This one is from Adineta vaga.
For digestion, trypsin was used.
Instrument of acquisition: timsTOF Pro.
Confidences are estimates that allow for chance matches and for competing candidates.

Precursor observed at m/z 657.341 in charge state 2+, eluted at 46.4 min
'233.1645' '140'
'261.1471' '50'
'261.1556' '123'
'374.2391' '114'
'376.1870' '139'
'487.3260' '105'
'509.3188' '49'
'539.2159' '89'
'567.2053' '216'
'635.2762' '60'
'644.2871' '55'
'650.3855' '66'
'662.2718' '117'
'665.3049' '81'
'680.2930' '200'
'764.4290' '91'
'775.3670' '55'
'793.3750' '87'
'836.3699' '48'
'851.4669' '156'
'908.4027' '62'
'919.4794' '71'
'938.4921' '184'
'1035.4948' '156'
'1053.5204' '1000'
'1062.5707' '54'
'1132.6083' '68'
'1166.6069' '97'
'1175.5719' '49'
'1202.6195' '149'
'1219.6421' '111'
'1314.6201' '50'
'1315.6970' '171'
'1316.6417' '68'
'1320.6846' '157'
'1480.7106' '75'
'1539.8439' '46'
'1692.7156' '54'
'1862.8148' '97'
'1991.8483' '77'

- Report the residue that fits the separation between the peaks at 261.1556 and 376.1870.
  The spacing comes out at 115.0314. That corresponds to aspartate (D), residue mass 115.0269.

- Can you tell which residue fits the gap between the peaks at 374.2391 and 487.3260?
  The difference is 113.0869, which corresponds to leucine or isoleucine (L/I), residue mass 113.0841.

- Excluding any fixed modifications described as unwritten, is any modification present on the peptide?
  No, none to report.

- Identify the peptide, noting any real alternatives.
  FIDSSNYIINK
Match probability: 99%

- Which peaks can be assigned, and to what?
  233.1645: a2; 261.1556: b2; 374.2391: y3; 376.1870: b3; 487.3260: y4; 650.3855: y5; 764.4290: y6; 851.4669: y7; 938.4921: y8; 1053.5204: b9; 1166.6069: y10

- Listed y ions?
  y3, y4, y5, y6, y7, y8 and y10.

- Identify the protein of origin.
  Tim10-like domain-containing protein (XAT740_LOCUS8463, A0A814A7I2, Adineta ricciae), residues 672 to 682 (not unique: other genes encoding it, 7).